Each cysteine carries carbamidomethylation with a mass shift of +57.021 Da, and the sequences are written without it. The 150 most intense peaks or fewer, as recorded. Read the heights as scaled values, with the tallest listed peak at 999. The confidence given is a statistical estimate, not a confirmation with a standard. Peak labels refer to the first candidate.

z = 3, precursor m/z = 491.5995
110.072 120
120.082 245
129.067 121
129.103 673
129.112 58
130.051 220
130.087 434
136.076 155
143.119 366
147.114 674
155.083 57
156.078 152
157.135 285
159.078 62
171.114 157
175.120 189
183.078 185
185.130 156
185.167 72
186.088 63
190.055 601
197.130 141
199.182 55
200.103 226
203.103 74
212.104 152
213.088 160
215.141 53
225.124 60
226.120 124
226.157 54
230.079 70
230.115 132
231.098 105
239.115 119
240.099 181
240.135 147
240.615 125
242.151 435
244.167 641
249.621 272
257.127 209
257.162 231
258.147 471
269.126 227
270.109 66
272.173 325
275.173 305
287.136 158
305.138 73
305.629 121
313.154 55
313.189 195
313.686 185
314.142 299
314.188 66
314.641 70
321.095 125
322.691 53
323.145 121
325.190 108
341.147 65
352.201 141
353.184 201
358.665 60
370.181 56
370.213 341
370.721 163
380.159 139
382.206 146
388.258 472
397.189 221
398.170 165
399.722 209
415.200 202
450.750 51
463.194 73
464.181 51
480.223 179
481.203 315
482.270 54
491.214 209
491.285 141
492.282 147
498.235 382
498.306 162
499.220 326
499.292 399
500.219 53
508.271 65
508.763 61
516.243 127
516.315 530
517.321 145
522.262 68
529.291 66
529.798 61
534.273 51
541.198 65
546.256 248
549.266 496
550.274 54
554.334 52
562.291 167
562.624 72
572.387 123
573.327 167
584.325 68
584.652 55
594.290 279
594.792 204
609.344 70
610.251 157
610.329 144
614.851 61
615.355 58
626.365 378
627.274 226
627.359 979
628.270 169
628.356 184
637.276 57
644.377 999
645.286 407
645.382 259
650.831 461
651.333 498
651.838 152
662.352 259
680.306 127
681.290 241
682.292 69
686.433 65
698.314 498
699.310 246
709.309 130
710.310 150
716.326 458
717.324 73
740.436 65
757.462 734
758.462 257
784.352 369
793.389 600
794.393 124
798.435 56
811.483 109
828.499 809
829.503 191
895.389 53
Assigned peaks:
- 129.103: y(1)-H2O
- 130.087: y(1)-NH3
- 147.114: y(1)
- 186.088: b(2)
- 257.162: y(2)-H2O
- 258.147: y(2)-NH3
- 269.126: b(3)-H2O
- 270.109: b(3)-NH3
- 275.173: y(2)
- 287.136: b(3)
- 313.189: int ALQ
- 322.691: y(5)++
- 370.213: int LQQ
- 370.721: y(6)-NH3++
- 388.258: y(3)
- 397.189: b(4)-H2O
- 398.170: b(4)-NH3
- 415.200: b(4)
- 498.235: b(5)-H2O
- 498.306: y(4)-H2O
- 499.220: b(5)-NH3
- 499.292: y(4)-NH3
- 516.243: b(5)
- 516.315: y(4)
- 517.321: y(4) M+1
- 627.274: b(6)-H2O
- 644.377: y(5)
- 645.286: b(6)
- 645.382: y(5) M+1
- 698.314: b(7)-H2O
- 716.326: b(7)
- 717.324: b(7) M+1
- 740.436: y(6)-NH3
- 757.462: y(6)
- 758.462: y(6) M+1
- 828.499: y(7)
- 829.503: y(7) M+1
Proposed peptides:
  QGTQTEALQQLQK 95%
Modifications: none
Calculated monoisotopic mass: 1471.7631 Da
Share of listed intensity explained: 39%
Backbone bonds with an ion: 11 of 12
Source protein: 55 kDa erythrocyte membrane protein (MPP1, Q00013)
Observed mass: 1471.777 Da

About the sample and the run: The sample was prepared from Homo sapiens. Peptide fragmentation: HCD.